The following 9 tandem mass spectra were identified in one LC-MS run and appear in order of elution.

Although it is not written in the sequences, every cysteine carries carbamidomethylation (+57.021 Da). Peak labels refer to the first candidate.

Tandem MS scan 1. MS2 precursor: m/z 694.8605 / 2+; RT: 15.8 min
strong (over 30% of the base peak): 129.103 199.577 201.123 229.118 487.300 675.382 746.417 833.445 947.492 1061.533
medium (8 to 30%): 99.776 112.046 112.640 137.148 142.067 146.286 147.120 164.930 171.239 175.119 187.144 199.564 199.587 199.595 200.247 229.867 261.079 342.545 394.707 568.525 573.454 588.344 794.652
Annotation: 175.119: y1; 487.300: y4; 588.344: y5; 675.382: y6; 746.417: y7; 833.445: y8; 947.492: y9; 1061.533: y10; 229.118: b2; 201.123: a2
Possible peptides:
1. EVVNNSASTPSKR (0.99)

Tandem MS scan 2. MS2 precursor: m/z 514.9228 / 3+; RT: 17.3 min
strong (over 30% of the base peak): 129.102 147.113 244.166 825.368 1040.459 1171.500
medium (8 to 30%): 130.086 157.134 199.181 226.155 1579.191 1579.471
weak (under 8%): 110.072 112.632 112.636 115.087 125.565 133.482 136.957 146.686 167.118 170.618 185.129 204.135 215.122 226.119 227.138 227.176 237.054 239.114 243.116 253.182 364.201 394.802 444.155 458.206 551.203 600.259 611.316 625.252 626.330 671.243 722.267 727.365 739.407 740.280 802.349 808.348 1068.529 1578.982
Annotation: 147.113: y1; 244.166: y2; 1068.529: y9; 129.102: y1-18; 130.086: y1-17; 226.155: y2-18; 227.138: y2-17; 243.116: b2-17; 458.206: b4-17; 444.155: internal PACD
Possible peptides:
1. KMSQPQRPACDPK (0.90)

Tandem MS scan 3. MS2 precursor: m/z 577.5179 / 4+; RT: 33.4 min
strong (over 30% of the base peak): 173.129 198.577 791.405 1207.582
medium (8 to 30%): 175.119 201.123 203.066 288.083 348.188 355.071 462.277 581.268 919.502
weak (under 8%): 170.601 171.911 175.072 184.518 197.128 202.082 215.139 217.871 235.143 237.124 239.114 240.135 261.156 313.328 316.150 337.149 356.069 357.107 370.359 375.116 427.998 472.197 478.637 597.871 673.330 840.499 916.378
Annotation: 175.119: y1; 581.268: y4; 791.405: y6; 919.502: y7; 1207.582: y9; 201.123: b2; 316.150: b3; 173.129: a2; 175.072: internal SD-28; 197.128: internal LT-18; 203.066: internal SD; 215.139: internal LT; 239.114: internal TH; 288.083: internal DGD; 375.116: internal SDGD
Possible peptides:
1. LSDGDLTCTHCQKPLNYER (0.90)

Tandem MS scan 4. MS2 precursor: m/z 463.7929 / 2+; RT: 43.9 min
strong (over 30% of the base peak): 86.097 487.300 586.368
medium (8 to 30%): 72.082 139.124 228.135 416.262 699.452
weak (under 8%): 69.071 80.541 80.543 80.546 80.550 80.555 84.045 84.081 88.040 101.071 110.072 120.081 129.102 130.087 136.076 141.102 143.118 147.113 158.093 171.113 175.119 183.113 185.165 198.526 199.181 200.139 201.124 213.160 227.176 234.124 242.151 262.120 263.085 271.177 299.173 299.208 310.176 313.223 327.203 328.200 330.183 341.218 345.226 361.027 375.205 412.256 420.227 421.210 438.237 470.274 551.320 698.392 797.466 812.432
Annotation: 175.119: y1; 345.226: y3; 416.262: y4; 487.300: y5; 586.368: y6; 699.452: y7; 228.135: b3; 341.218: b4; 158.093: y1-17; 271.177: y2-17; 328.200: y3-17; 470.274: y5-17; 200.139: a3; 313.223: a4; 143.118: internal GI-28; 171.113: internal GI; 185.165: internal IV-28; 199.181: internal II-28; 213.160: internal IV; 227.176: internal II; 242.151: internal VAA; 299.173: internal VAAG; 72.082: Imm-V; 86.097: Imm-L/I
Possible peptides:
1. GGIIVAAGLR (0.99)

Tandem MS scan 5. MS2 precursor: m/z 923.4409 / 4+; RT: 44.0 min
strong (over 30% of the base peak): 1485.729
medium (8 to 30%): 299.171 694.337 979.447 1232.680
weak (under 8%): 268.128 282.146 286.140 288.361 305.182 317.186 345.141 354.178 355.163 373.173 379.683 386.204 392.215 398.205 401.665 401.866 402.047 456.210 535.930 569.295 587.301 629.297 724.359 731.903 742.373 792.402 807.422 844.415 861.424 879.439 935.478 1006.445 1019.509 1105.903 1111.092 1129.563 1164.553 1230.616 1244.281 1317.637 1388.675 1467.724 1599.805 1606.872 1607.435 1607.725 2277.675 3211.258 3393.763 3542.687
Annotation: 305.182: y3; 392.215: y4; 694.337: y8; 807.422: y9; 935.478: y10; 1129.563: y12; 1230.616: y13; 1317.637: y14; 1388.675: y15; 1485.729: y16; 299.171: b3; 386.204: b4; 861.424: b9; 1019.509: b11; 1467.724: y16-18; 282.146: b3-17; 456.210: b5-17; 742.373: b8-18; 844.415: b9-17; 1164.553: b12-18
Possible peptides:
1. NAISSTSVTTGYSSGGMTSTTTIPASTGHQISGASSTGK (0.90)

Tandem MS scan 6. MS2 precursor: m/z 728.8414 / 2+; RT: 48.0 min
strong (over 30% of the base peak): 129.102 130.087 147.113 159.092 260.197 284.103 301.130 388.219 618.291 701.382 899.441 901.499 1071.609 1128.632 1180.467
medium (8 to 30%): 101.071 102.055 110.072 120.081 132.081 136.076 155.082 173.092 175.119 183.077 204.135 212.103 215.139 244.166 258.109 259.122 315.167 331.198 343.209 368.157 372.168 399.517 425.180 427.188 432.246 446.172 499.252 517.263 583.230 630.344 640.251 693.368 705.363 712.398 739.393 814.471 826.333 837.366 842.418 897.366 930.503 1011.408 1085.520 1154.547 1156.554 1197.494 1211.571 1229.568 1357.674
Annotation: 147.113: y1; 260.197: y2; 432.246: y4; 705.363: y6; 842.418: y7; 899.441: y8; 1085.520: y9; 1156.554: y10; 301.130: b2; 372.168: b3; 1197.494: b10; 129.102: y1-18; 130.087: y1-17; 284.103: b2-17; 368.157: b6-17^2; 1180.467: b10-17; 446.172: internal CIGD; 110.072: Imm-H; 159.092: Imm-W
Possible peptides:
1. WNAWGHCIGDIK (0.99)
Likely also present: EAGAGGLSIAIEGPSK/2 at m/z 728.89, with 258.109: b3; 331.198: y3; 388.219: y4; 517.263: y5; 630.344: y6; 701.382: y7; 814.471: y8; 901.499: y9; 1071.609: y11; 1128.632: y12

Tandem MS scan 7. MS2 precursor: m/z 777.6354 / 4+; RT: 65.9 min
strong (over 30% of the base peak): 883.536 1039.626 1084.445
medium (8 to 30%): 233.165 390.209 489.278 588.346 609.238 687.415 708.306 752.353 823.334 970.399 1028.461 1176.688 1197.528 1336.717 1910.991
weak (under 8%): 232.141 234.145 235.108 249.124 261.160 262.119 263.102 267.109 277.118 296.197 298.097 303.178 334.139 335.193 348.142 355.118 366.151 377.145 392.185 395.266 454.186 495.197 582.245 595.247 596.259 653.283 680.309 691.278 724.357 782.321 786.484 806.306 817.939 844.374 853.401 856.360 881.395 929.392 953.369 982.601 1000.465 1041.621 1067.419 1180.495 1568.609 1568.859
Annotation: 232.141: y2; 303.178: y3; 390.209: y4; 489.278: y5; 588.346: y6; 687.415: y7; 786.484: y8; 883.536: y9; 982.601: y10; 1039.626: y11; 1176.688: y12; 1336.717: y13; 817.939: y16^2; 1910.991: y18; 366.151: b3; 495.197: b4; 609.238: b5; 708.306: b6; 823.334: b7; 970.399: b8; 1084.445: b9; 1197.528: b10; 348.142: b3-18; 691.278: b6-17; 806.306: b7-17; 953.369: b8-17; 1067.419: b9-17; 1180.495: b10-17; 680.309: a6; 233.165: internal IF-28; 235.108: internal DF-28; 249.124: internal FE-28; 261.160: internal IF; 262.119: internal FN; 263.102: internal DF; 267.109: internal HE; 277.118: internal FE; 296.197: internal VPV; 298.097: internal CH; 334.139: internal FEG; 355.118: internal CHG; 377.145: internal DFN; 395.266: internal VPVV; 454.186: internal CHGV
Possible peptides:
1. NNHENVDFNIFEGLQCHGVPVVVVSAGR (0.99)

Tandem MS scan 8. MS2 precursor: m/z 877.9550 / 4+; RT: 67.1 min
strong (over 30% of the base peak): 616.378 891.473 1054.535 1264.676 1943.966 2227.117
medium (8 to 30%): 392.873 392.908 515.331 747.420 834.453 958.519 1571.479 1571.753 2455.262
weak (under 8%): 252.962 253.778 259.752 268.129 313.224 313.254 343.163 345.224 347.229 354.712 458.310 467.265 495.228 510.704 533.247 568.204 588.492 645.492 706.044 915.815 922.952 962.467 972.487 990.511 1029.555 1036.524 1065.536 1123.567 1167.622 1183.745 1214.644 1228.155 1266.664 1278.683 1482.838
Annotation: 345.224: y3; 458.310: y4; 515.331: y5; 616.378: y6; 747.420: y7; 834.453: y8; 891.473: y9; 1054.535: y10; 1167.622: y11; 1264.676: y12; 533.247: b5; 922.952: b18^2; 1943.966: b19; 972.487: b19^2; 2455.262: b24; 1228.155: b24^2; 1036.524: y10-18; 2227.117: b22-18
Possible peptides:
1. DGFGRPFAGGESVSQRPVVITSPIYGSMTGIIGR (0.90)

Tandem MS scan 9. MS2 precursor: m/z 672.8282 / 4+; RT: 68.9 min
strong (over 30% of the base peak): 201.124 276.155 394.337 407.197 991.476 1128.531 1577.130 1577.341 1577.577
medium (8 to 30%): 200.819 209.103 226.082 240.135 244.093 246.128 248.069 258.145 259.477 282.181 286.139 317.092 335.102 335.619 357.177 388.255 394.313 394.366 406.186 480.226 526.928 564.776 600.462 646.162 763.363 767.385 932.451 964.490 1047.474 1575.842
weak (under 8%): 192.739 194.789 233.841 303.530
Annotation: 276.155: y2; 407.197: y3; 763.363: y6; 991.476: y8; 1128.531: y9; 564.776: y9^2; 201.124: b2; 258.145: y2-18; 357.177: b4-18; 286.139: internal LDG; 317.092: internal SSC-18; 335.102: internal SSC
Possible peptides:
1. SLSSCLDGLKADIEAHDINELMEK (0.90)

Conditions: Derived from Schistosoma mansoni. Conditions of this sample: material: esophageal fragment; time: adult, 45 days after mouse infection. The enzyme used for digestion was trypsin.